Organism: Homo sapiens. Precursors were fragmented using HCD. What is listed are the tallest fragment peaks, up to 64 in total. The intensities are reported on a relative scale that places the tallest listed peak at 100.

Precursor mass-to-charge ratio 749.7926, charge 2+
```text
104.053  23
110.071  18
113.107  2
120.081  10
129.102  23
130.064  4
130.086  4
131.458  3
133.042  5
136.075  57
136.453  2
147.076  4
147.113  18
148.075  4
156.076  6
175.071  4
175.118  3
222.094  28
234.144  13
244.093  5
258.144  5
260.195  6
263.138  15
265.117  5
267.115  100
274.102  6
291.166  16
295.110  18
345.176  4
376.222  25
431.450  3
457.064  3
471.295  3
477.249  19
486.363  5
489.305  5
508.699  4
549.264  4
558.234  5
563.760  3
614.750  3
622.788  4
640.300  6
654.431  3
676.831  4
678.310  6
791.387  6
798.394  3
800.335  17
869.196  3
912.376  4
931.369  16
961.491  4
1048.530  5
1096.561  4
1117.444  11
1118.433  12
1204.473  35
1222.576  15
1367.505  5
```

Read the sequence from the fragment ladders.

The neutral mass of the precursor (m/z 749.7926, 2+) is 1497.571 Da.

Beginning at water plus a proton (19.018), read the y ions from the C-terminus:
y1 147.113: +128.095 = K
y2 234.144: +87.031 = S
y3 291.166: +57.022 = G
y4 477.249: +186.083 = W
y5 640.300: +163.051 = Y
y6 800.335: +160.035 = C(+57.02)
y7 931.369: +131.034 = M
y ion 1117.444: +186.075 = maybe W, or A + D, or E + G; order not shown
y ion 1204.473: +87.029 = S
The whole peptide (MH+) lies 294.10 above the last y ion, matching maybe F + M(+15.99), or M + Y; order not shown

These singly charged ions give only part of the sequence: (294.10 Da)S(186.075 Da)MC[+57.0215]YWGSK.

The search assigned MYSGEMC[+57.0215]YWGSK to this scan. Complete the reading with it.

The gap of 294.10 is MY, calculated 294.104.
The gap of 186.075 is GE, calculated 186.064.
Total: 1497.573 Da calculated, 1497.571 Da from the precursor.

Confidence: high
Matched peaks: {"104.05": "imm. M", "129.10": "y1-H2O", "130.09": "y1-NH3", "133.04": "imm. C(cam)", "136.08": "imm. Y", "147.11": "y1", "234.14": "y2", "267.12": "a2", "274.10": "SGE internal", "291.17": "y3", "295.11": "b2", "477.25": "y4", "640.30": "y5", "800.34": "y6", "931.37": "y7", "1117.44": "y9", "1204.47": "y10"}